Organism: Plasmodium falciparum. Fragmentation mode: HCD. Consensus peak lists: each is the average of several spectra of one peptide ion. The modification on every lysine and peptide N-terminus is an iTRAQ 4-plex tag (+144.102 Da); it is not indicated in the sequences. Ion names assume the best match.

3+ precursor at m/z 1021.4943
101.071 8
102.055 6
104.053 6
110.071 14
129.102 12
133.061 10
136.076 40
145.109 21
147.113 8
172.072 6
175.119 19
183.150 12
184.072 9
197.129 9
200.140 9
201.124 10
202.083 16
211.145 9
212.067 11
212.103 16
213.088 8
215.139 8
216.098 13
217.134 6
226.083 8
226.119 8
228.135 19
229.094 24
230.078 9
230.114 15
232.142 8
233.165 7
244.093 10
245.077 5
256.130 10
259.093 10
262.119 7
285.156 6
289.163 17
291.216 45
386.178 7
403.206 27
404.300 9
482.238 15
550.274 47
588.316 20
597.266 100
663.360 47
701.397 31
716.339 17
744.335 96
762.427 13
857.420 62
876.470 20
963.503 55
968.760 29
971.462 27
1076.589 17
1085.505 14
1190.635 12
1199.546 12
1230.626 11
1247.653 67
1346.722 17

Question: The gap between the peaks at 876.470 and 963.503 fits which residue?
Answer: Peak-to-peak difference 87.033; matches serine (S), residue mass 87.032.

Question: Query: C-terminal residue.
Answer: Arginine (R).

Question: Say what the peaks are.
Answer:
101.071	immonium Q
136.076	immonium Y
145.109	tag ion
172.072	GN internal
175.119	y1
184.072	NS-18 internal
200.140	IN-28 internal
201.124	TV internal
202.083	NS internal
216.098	SQ internal
228.135	IN internal
229.094	NN internal
232.142	b1
262.119	FN internal
285.156	GNL internal
289.163	y2
386.178	y3-17
403.206	y3
482.238	b3
550.274	y4
597.266	b4
663.360	y5
716.339	a5
744.335	b5
762.427	y6
857.420	b6
876.470	y7
963.503	y8
971.462	b7
1076.589	y9
1085.505	b8
1190.635	y10
1199.546	b9
1230.626	y11-17
1247.653	y11
1346.722	y12

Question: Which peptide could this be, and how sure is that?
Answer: SSYDFINNNSQNSTVGNLSNVLFNNR (confidence 99%)